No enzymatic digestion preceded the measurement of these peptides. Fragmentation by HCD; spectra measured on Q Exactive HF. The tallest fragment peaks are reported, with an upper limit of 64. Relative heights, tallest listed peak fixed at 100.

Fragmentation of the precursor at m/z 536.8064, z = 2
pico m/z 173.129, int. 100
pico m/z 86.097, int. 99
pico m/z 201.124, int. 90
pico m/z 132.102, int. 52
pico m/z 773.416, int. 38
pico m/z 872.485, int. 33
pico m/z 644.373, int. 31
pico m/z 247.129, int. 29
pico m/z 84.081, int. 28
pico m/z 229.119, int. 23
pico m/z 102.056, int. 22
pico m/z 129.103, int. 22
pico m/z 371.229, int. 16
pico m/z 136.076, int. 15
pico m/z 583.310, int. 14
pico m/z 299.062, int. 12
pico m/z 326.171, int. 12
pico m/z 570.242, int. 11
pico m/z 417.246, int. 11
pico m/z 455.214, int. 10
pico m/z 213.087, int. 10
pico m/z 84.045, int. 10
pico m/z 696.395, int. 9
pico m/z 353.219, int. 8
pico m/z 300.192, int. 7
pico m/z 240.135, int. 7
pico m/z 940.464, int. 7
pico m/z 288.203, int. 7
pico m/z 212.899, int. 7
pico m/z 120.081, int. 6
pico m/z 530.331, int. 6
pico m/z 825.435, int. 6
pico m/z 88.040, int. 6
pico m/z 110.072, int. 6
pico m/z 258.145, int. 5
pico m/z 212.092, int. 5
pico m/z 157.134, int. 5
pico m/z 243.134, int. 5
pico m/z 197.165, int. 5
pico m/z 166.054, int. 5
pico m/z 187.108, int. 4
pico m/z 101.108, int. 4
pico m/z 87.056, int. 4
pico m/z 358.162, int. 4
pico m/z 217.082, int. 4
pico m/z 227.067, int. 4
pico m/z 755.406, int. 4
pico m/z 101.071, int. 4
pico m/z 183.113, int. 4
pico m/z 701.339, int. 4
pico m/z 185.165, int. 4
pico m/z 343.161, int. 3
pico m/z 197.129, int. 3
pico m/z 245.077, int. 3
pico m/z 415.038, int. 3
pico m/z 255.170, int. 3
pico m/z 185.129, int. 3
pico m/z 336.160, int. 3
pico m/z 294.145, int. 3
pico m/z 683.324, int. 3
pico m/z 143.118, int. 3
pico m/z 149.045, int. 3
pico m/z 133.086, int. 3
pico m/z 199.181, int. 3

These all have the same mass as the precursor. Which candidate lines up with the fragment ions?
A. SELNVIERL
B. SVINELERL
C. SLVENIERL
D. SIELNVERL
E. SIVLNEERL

Select C (SLVENIERL). b and y ions that find a matching peak: 5 for A, 7 for B, 9 for C, 5 for D and 7 for E.

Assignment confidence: secure, 99%
Assignments: {"imm E-18": 84.045, "imm L/I": 86.097, "imm N": 87.056, "imm E": 102.056, "y1": 132.102, "a2": 173.129, "b2-18": 183.113, "b2": 201.124, "int(VE)": 229.119, "int(IE)": 243.134, "y2": 288.203, "b3": 300.192, "int(VEN)": 343.161, "y3": 417.246, "y4": 530.331, "y5": 644.373, "y6-18": 755.406, "y6": 773.416, "y7": 872.485}